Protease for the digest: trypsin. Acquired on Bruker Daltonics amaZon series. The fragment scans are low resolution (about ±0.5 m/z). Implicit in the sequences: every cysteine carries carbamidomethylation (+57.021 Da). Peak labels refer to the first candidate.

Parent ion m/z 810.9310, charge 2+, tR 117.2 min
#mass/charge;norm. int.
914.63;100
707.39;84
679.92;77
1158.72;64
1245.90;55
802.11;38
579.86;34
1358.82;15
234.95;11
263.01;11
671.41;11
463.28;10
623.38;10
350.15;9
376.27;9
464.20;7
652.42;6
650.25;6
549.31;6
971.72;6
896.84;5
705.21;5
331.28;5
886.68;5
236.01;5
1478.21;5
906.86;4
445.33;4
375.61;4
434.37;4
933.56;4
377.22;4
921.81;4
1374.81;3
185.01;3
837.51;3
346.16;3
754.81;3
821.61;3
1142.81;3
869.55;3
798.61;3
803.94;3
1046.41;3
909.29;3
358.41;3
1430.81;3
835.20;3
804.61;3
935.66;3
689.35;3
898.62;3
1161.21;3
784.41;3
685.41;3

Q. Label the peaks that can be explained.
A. 434.37 = y(4) | 549.31 = y(5) | 650.25 = y(6) | 707.39 = y(7) | 933.56 = y(9) | 1158.72 = y(11) | 579.86 = y(11)^2 | 1245.90 = y(12) | 623.38 = y(12)^2 | 1358.82 = y(13) | 679.92 = y(13)^2 | 263.01 = b(2) | 376.27 = b(3) | 463.28 = b(4) | 914.63 = b(8) | 971.72 = b(9) | 689.35 = y(7)-18 | 358.41 = b(3)-18 | 445.33 = b(4)-18 | 671.41 = b(6)-17 | 784.41 = b(7)-17 | 886.68 = a(8) | 802.11 = precursor-18^2

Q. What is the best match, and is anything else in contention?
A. YVISPQIIGTDDATK, very high

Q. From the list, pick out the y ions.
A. y4, y5, y6, y7, y9, y11, y12 and y13.

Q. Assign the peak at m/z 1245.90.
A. The peak at m/z 1245.90 is y(12): the last 12 residues (SPQIIGTDDATK), charge 1+.

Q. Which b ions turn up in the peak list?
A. b2, b3, b4, b8 and b9.

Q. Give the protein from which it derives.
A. Heterodisulfide reductase subunit A (DSCO28_47920, A0A5K7ZVP1, Desulfosarcina ovata), residues 152 to 166.